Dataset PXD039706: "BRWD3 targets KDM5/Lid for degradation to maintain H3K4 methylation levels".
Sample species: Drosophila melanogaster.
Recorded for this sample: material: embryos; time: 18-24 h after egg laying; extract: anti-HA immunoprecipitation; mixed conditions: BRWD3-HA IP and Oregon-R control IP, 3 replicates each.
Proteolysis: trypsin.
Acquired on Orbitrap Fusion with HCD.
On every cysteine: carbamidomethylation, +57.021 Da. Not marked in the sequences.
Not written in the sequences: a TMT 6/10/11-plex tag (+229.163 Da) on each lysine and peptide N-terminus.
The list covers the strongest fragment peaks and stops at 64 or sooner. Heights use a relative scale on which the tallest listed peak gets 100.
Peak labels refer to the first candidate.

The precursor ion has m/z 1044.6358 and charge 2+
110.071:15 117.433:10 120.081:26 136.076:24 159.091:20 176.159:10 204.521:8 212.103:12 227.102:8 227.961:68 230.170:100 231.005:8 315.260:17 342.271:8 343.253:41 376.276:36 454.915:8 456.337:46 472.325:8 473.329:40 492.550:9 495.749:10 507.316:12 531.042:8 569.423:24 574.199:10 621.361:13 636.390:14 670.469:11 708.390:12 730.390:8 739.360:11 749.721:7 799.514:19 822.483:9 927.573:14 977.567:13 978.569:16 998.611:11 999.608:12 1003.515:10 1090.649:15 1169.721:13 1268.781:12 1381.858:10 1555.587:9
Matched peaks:
- 230.170: cleaved tag
- 456.337: b2+
- 343.253: b1+
- 376.276: y1+
- 569.423: b3+
- 799.514: b5+
- 315.260: a1+
- 1090.649: y8+
- 927.573: b6+
- 621.361: y3+
- 977.567: y7+
- 708.390: y4+
- 999.608: b7+ iso1
- 507.316: y2+
- 670.469: b4+
- 998.611: b7+
Suggested sequence: LLLTEQALGVLSNMK
Conf.: 0.90
Other candidates: n/a
Modifications: only the fixed ones; Molecular formula: C88[13C]8H168N20[15N]2O26S; Theoretical neutral mass: 2087.2430 Da; Backbone bonds with an ion: 12 of 14; Residues the ladder does not order: G9-L11